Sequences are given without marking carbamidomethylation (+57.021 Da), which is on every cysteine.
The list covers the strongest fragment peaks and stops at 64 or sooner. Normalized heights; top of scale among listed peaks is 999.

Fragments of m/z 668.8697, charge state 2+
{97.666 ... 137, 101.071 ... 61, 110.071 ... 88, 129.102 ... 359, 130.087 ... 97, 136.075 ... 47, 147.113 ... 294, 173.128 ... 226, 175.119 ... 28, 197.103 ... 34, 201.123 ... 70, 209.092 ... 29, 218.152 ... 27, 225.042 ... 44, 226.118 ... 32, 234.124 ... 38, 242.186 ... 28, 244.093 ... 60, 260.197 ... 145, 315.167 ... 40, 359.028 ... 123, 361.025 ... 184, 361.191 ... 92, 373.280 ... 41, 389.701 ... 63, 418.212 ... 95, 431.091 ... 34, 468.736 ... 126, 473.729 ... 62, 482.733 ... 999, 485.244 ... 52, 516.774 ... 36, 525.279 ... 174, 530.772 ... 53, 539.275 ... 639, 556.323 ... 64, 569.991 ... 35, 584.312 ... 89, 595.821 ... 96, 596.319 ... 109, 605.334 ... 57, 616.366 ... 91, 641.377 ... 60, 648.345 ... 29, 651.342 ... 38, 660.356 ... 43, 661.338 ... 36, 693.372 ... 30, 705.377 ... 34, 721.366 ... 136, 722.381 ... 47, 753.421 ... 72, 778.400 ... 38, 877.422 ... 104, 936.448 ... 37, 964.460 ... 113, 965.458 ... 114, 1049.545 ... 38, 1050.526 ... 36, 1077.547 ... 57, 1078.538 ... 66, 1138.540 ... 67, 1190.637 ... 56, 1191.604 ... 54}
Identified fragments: [(482.733, "b(10)^2"), (539.275, "b(11)^2"), (129.102, "y(1)-H2O"), (147.113, "y(1)"), (260.197, "y(2)"), (721.366, "b(7)"), (965.458, "b(10) isotope"), (964.460, "b(10)"), (596.319, "b(12)^2 isotope"), (130.087, "y(1)-NH3"), (595.821, "b(12)^2"), (418.212, "b(9)^2"), (361.191, "b(7)^2"), (616.366, "y(6)"), (584.312, "b(6)"), (110.071, "immonium H"), (753.421, "y(7)"), (556.323, "a(6)"), (389.701, "b(8)^2"), (473.729, "b(10)-H2O^2"), (244.093, "int. GGE"), (1077.547, "b(11)"), (1190.637, "b(12)"), (485.244, "b(5)"), (660.356, "precursor-NH3^2"), (373.280, "y(3)"), (1049.545, "a(11)"), (778.400, "b(8)"), (197.103, "b(2)-NH3"), (242.186, "y(2)-H2O")]
Ranked matches: {"GRAEAVHGGELLK": "99%"}
Modifications: none
Chemical formula: C57H97N19O18
Calculated mass: 1335.7259 Da
Matched intensity: 66%
Bond coverage: 8 of 12
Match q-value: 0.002

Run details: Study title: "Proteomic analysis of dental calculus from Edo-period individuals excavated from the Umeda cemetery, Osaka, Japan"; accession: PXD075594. Enzymatic digestion was performed using trypsin. Fragmentation by HCD; spectra measured on Q Exactive Plus.